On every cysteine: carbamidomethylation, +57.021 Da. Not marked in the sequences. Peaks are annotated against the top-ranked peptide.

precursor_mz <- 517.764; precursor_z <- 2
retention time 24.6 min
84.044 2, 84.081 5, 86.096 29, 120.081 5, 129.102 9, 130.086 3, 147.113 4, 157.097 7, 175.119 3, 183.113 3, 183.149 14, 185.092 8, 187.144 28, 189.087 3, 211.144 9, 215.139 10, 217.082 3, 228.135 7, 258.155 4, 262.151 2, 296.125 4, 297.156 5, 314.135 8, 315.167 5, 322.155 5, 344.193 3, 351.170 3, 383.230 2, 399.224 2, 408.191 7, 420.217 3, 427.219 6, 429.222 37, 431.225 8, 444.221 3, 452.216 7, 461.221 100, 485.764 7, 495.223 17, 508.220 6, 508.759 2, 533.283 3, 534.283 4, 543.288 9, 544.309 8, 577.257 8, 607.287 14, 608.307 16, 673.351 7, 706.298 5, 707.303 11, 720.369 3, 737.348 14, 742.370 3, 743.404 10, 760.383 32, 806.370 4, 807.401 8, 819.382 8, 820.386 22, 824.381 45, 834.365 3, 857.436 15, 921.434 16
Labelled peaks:
* 84.04 = E-H2O immonium
* 84.08 = K-NH3 immonium
* 86.10 = L/I immonium
* 129.10 = y1-H2O
* 130.09 = y1-NH3
* 147.11 = y1
* 157.10 = int(PS-CO)
* 183.15 = a2
* 185.09 = int(PS)
* 189.09 = int(SE-CO)
* 211.14 = b2
* 217.08 = int(SE)
* 296.13 = int(PSE-H2O)
* 314.14 = int(PSE)
* 315.17 = int(LSGG)
* 344.19 = y4-CH4SO
* 351.17 = y3
* 399.22 = a4
* 408.19 = y4
* 427.22 = b4
* 429.22 = y9-CH4SO++
* 431.23 = y5-CH4SO
* 452.22 = y9-H2O++
* 461.22 = y9++
* 485.76 = precursor-CH4SO++
* 495.22 = y5
* 508.76 = precursor-H2O++
* 544.31 = y6-CH4SO
* 608.31 = y6
* 673.35 = y7-CH4SO
* 737.35 = y7
* 760.38 = y8-CH4SO
* 806.37 = y8-H2O
* 824.38 = y8
* 857.44 = y9-CH4SO
* 921.43 = y9
Proposed peptides:
  LPSELSGGM[+15.9949]K | 99%
Molecular formula: C43H75N11O16S | Calculated monoisotopic mass: 1033.5114 Da | Matched intensity: 70% | Bond coverage: 8 of 9 | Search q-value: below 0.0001 | Protein: Protein TRIGALACTOSYLDIACYLGLYCEROL 3 (KIW84_033443, A0A9D4XVZ3) | Order taken from the database: G8-M9

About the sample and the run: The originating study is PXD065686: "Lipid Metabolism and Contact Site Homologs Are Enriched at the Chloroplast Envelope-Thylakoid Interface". Organism(s): Lathyrus oleraceus. Experimental condition: material: chloroplast membrane fraction; extract: sucrose gradient membrane fraction, in-gel tryptic digest. Protease for the digest: trypsin. The instrument was Orbitrap Eclipse.